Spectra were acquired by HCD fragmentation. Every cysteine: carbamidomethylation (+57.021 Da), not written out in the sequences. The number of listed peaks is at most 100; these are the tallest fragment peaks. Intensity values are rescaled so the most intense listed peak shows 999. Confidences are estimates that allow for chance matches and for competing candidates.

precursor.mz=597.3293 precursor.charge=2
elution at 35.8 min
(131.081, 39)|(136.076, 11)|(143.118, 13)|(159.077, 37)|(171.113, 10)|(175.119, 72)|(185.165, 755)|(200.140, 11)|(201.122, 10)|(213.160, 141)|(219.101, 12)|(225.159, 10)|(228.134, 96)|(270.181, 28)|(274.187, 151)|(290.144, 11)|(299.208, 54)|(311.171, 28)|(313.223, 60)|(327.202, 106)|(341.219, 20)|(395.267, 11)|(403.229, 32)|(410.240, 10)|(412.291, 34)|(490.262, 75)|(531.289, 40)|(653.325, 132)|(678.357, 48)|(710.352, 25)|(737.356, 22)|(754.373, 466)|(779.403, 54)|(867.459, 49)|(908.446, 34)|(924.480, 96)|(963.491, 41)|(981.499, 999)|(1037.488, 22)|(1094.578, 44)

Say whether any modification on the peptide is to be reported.
No modifications to list.

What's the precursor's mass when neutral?
1192.644 Da, i.e. (m/z − 1.00728) × 2.

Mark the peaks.
m/z 175.119: y1 +R
m/z 274.187: y2 +V
m/z 403.229: y3 +E
m/z 490.262: y4 +S
m/z 653.325: y5 +Y
m/z 754.373: y6 +T
m/z 867.459: y7 +I
m/z 924.480: y8 +G
m/z 981.499: y9 +G
m/z 1094.578: y10 +I
m/z 213.160: b2 +VI
m/z 270.181: b3 +G
m/z 327.202: b4 +G
m/z 963.491: y9-18
m/z 185.165: a2
m/z 299.208: a4
m/z 143.118: int(IG-28)
m/z 171.113: int(IG)
m/z 228.134: int(IGG)
m/z 341.219: int(IGGI)
m/z 136.076: immonium Y

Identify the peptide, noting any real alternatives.
VIGGITYSEVR
Confidence: 99%

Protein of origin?
Syntaxin-binding protein 3 (STXBP3, O00186), residues 535 to 545.

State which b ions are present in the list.
b2, b3 and b4.